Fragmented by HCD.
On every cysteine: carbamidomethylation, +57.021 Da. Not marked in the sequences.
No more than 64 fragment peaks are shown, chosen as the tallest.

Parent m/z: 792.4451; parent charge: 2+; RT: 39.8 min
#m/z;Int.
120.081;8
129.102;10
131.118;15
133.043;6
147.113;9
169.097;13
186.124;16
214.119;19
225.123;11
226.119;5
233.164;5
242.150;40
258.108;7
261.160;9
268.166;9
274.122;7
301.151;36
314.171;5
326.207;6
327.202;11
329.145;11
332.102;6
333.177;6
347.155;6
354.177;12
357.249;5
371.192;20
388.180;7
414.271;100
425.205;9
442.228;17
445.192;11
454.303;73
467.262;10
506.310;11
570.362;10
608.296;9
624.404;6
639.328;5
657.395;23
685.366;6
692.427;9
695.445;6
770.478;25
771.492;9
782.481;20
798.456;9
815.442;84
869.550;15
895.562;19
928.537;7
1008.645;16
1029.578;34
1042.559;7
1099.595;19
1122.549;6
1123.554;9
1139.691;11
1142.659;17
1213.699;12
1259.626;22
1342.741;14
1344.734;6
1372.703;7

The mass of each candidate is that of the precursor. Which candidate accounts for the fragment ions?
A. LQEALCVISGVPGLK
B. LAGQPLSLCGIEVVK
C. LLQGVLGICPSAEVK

Chosen: A (LQEALCVISGVPGLK). b and y ions matched in the spectrum: 13 for A, 4 for B and 2 for C.

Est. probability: 99%
Peak labels:
147.113 y1
414.271 y4
570.362 y6
657.395 y7
770.478 y8
869.550 y9
1029.578 y10
1142.659 y11
1213.699 y12
1342.741 y13
242.150 b2
371.192 b3
442.228 b4
129.102 y1-H2O
225.123 b2-NH3
425.205 b4-NH3
268.166 internal PGL
314.171 internal EAL
329.145 internal QEA
133.043 Imm-C(cam)